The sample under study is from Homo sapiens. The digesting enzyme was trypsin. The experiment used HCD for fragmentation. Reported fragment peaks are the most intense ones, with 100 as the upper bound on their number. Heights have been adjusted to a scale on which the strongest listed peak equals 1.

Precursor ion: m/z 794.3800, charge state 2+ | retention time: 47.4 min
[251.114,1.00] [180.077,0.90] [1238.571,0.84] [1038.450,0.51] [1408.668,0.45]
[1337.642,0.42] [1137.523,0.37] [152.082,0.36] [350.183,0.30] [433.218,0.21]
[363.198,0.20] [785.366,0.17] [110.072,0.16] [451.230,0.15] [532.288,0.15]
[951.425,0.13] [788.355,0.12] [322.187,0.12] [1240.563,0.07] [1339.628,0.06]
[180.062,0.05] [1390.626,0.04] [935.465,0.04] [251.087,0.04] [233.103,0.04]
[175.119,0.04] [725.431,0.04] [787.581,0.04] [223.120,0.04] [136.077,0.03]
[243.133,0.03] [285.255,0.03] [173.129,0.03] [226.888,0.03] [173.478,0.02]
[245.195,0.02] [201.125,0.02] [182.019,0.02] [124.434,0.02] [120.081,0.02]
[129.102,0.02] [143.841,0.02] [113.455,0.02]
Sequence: (+42.01)-HAVTVSYFYDSTR
Probability correct: 99%
Modifications: acetylation on the N-terminus
Molecular formula: C72H102N18O23
Precursor error: +5.6 ppm
Species: Homo sapiens
Fragment matches:
110.072 imm(H)
120.081 imm(F)
136.077 imm(Y)
152.082 a1
173.129 internal VT-CO
175.119 y1
180.077 b1
201.125 internal VT
223.120 a2
233.103 b2-H2O
251.114 b2
322.187 a3
350.183 b3
363.198 y3
433.218 b4-H2O
451.230 b4
532.288 b5-H2O
785.366 prec-H2O^2
788.355 y6
951.425 y7
1038.450 y8
1137.523 y9
1238.571 y10
1337.642 y11
1408.668 y12